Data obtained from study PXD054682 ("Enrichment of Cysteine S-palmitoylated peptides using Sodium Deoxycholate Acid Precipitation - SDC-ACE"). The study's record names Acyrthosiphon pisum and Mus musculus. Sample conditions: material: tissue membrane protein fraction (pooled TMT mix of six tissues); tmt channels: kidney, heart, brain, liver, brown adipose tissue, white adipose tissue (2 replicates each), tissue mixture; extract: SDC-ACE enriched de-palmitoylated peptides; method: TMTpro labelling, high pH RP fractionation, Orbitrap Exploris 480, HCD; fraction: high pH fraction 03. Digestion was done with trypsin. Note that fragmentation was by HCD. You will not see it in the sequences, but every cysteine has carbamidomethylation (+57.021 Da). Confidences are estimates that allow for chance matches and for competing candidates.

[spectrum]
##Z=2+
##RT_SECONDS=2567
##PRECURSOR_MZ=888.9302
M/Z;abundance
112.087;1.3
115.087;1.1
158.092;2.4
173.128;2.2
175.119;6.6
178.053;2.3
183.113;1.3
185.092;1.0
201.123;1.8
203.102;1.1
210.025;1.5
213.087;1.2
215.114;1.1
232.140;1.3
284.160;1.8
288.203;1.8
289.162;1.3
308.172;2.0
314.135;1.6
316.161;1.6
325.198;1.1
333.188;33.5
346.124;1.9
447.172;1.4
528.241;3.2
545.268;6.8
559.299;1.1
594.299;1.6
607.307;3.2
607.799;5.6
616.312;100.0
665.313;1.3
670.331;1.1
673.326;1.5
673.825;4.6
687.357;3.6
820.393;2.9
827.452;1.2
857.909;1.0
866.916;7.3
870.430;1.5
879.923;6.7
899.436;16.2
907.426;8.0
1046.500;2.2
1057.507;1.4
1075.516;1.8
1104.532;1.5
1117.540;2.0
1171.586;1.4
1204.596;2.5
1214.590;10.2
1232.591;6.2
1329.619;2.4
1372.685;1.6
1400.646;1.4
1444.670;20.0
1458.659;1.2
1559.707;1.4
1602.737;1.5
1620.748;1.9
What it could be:
1. VTTEDPARSFQPDTGR (0.99)
Modifications: none
Molecular formula: C74H117N23O28
Error: +1.1 ppm
Explained intensity: 80%
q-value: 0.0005
Precursor neutral mass: 1775.846 Da
Ions assigned:
112.09 → imm. R-NH3
158.09 → y1-NH3
173.13 → a2
175.12 → y1
183.11 → b2-H2O
185.09 → internal DP-CO
201.12 → b2
203.10 → internal TT
213.09 → internal DP
215.11 → y2-NH3
232.14 → y2
284.16 → b3-H2O
314.14 → internal PDT
316.16 → y3-NH3
325.20 → internal PAR
333.19 → y3
346.12 → internal TED
447.17 → internal TTED
528.24 → y5-NH3
545.27 → y5
559.30 → internal PARSF
607.31 → y11-H2O^2+
607.80 → b11-H2O^2+
616.31 → y11^2+
673.33 → y6
673.83 → y12^2+
687.36 → internal PARSFQ
820.39 → y7
870.43 → b8
879.92 → parent-H2O^2+
907.43 → y8
1046.50 → y9-NH3
1104.53 → b10
1117.54 → y10-NH3
1204.60 → a11
1232.59 → b11
1444.67 → b13
1458.66 → y13-NH3
1559.71 → y14-NH3
1602.74 → b15